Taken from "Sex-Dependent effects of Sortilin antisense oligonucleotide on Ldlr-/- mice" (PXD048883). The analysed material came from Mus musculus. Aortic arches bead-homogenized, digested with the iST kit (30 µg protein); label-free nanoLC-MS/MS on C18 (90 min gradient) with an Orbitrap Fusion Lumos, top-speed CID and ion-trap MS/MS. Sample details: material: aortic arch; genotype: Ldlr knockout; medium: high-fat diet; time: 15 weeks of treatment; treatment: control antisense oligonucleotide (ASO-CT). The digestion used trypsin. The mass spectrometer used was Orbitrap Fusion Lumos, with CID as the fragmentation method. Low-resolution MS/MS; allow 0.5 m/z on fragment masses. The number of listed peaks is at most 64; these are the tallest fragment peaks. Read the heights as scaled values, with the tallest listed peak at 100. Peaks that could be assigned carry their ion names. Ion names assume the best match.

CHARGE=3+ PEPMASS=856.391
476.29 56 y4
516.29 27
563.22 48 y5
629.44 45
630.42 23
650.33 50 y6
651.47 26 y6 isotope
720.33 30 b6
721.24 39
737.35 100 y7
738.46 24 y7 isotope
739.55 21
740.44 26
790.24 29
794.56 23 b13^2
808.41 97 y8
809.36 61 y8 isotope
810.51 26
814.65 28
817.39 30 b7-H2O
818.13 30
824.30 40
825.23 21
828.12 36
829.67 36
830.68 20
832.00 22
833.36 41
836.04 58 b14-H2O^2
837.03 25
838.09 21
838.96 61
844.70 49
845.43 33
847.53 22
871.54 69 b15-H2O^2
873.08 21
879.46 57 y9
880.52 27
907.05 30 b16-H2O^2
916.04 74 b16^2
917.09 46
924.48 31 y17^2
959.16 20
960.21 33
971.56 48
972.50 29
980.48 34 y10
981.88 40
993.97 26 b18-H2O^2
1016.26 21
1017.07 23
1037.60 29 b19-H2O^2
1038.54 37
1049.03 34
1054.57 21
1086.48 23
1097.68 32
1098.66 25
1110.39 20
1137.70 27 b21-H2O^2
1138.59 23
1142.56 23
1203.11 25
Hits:
  LC(+57.02)YVALDFEQ(+0.98)EM(+15.99)ATAASSSSLEK, moderate, 80%